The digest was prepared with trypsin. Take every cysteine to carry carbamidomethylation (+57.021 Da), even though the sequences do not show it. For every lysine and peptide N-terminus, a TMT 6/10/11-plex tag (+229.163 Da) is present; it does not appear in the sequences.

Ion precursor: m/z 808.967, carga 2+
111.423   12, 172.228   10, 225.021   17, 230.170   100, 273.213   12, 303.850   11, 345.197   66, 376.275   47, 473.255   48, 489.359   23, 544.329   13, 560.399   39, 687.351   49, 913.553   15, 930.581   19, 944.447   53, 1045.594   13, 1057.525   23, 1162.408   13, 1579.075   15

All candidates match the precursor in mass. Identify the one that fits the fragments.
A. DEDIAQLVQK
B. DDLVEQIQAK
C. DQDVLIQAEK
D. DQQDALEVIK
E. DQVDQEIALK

DQVDQEIALK, choice E. Matched b and y ions per candidate: 2 for A, 2 for B, 5 for C, 4 for D and 8 for E.

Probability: 0.99
Assigned peaks:
| m/z | ion |
|---|---|
| 376.275 | y1 |
| 489.359 | y2 |
| 560.399 | y3 |
| 930.581 | y6 |
| 345.197 | b1 |
| 473.255 | b2 |
| 687.351 | b4 |
| 944.447 | b6 |
| 913.553 | y6-NH3 |
| 544.329 | a3 |
| 230.170 | whole tag |